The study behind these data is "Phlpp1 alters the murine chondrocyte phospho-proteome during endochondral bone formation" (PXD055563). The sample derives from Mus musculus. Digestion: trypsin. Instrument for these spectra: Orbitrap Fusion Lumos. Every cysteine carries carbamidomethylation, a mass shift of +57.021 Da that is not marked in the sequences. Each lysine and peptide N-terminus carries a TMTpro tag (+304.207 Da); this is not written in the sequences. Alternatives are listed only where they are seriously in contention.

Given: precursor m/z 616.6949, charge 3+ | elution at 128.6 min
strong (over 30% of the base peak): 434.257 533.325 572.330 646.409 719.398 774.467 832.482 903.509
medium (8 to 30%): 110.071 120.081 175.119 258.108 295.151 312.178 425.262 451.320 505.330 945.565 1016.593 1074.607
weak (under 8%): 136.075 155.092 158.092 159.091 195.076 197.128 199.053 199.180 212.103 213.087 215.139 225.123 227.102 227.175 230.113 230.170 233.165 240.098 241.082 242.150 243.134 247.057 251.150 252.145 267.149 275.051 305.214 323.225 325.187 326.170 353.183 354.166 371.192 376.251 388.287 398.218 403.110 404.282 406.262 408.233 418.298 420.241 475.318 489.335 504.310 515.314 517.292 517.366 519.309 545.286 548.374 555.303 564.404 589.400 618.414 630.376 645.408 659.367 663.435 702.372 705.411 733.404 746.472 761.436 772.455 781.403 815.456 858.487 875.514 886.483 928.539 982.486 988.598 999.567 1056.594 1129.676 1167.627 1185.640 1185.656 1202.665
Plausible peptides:
* EVLQELIFFLHR, confident, 99%
PTMs: only the fixed ones | Calculated monoisotopic mass: 1847.0630 Da | Error: -0.1 ppm | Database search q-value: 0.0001 | Species: Mus musculus | Precursor neutral mass: 1847.063 Da | Stretches of unproven order: none
Ion assignments: 533.33 -> b(2) | 646.41 -> b(3) | 719.40 -> y(5) | 903.51 -> b(5) | 832.48 -> y(6) | 774.47 -> b(4) | 434.26 -> b(1) | 572.33 -> y(4) | 945.57 -> y(7) | 1074.61 -> y(8) | 175.12 -> y(1) | 120.08 -> imm F | 1016.59 -> b(6) | 425.26 -> y(3) | 258.11 -> QE internal | 312.18 -> y(2) | 505.33 -> a(2) | 295.15 -> y(2)-NH3 | 110.07 -> imm H | 215.14 -> EL-CO internal | 1202.67 -> y(9) | 702.37 -> y(5)-NH3 | 305.21 -> intact tag | 886.48 -> b(5)-NH3 | 618.41 -> a(3) | 875.51 -> a(5) | 1185.64 -> y(9)-NH3 | 242.15 -> LQ internal | 408.23 -> y(3)-NH3 | 406.26 -> a(1) | 371.19 -> LQE internal | 815.46 -> y(6)-NH3 | 746.47 -> a(4) | 555.30 -> y(4)-NH3 | 251.15 -> LH internal | 199.18 -> LI-CO internal | 240.10 -> QE-H2O internal | 158.09 -> y(1)-NH3 | 999.57 -> b(6)-NH3 | 1056.59 -> y(8)-H2O | 545.29 -> FFLH internal | 243.13 -> EL internal | 230.11 -> QE-CO internal | 398.22 -> FLH internal | 988.60 -> a(6) | 515.31 -> b(2)-H2O | 1129.68 -> b(7) | 928.54 -> y(7)-NH3 | 225.12 -> EL-H2O internal | 227.18 -> LI internal | 353.18 -> LQE-H2O internal